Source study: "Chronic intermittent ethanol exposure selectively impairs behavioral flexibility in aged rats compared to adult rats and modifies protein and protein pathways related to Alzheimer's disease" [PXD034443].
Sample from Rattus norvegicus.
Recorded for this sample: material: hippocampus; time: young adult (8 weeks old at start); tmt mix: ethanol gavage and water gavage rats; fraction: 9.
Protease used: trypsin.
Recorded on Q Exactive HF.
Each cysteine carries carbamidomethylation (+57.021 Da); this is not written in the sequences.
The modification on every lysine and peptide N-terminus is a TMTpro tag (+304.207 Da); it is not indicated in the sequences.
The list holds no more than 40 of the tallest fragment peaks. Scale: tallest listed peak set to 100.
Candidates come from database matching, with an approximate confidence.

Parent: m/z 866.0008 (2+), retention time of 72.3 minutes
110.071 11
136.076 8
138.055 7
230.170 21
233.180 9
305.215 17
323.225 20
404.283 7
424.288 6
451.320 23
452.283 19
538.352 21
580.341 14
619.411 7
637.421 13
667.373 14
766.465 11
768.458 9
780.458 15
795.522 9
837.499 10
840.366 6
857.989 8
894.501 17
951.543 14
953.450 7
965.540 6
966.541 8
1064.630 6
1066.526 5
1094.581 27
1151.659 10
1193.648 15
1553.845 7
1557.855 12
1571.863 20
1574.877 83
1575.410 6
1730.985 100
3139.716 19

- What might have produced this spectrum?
  FQSLNAEVSK [0.99]

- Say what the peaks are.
  prec+ 1730.99
b7+ 1094.58
y1+ 451.32
y2+ 538.35
b1+ 452.28
b5+ 894.50
whole tag 305.22
b8+ 1193.65
b4+ 780.46
y6+ 951.54
b2+ 580.34
b3+ 667.37
y3+ 637.42
y4+ 766.47
y8+ 1151.66
y5+ 837.50
y3-H2O+ 619.41
y7+ 1064.63
b6+ 965.54
a1+ 424.29

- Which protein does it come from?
  Leukocyte elastase inhibitor A (Serpinb1a, Q4G075), residues 70 to 79; the same sequence is also encoded elsewhere (other genes: 1).

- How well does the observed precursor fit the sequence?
  We calculate m/z 866.0003, so the error is +0.6 ppm.

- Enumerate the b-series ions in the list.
  b1, b2, b3, b4, b5, b6, b7 and b8.

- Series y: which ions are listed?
  y1, y2, y3, y4, y5, y6, y7 and y8.